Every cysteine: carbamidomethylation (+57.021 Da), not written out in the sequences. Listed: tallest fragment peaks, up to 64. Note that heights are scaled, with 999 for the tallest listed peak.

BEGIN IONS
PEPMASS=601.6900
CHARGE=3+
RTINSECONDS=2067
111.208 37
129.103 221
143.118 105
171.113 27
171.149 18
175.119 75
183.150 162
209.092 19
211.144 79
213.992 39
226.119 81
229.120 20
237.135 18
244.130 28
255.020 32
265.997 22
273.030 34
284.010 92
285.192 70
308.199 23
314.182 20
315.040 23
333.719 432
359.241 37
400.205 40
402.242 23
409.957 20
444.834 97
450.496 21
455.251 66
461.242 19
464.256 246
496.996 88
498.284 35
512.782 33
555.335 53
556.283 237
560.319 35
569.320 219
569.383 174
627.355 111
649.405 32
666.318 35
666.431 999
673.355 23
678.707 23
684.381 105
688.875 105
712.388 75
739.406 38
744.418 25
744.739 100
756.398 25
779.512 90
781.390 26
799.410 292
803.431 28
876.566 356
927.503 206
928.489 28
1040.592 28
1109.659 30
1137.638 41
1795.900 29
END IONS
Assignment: GLRNDKDKPLPPLLAR
Probability correct: 0.80
Close rivals: (+43.01)-LRNEKDKPLPPLLAR 0.10
Labelled peaks for the first candidate: 175.119 = y1 +R, 359.241 = y3 +LA, 569.383 = y5 +PL, 285.192 = y5++, 666.431 = y6 +P, 333.719 = y6++, 779.512 = y7 +L, 876.566 = y8 +P, 171.113 = b2 +GL, 556.283 = b5 +RND, 684.381 = b6 +K, 799.410 = b7 +D, 400.205 = b7++, 927.503 = b8 +K, 464.256 = b8++, 512.782 = b9++ +P, 1137.638 = b10 +L, 569.320 = b10++, 649.405 = y6-NH3, 781.390 = b7-H2O, 455.251 = b8-H2O++, 560.319 = b10-H2O++, 143.118 = a2, 183.150 = internal-PL-CO, 211.144 = internal-PL, 244.130 = internal-DK, 308.199 = internal-PLP

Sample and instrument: The origin of the sample is Homo sapiens. MS2 fragmentation method: HCD.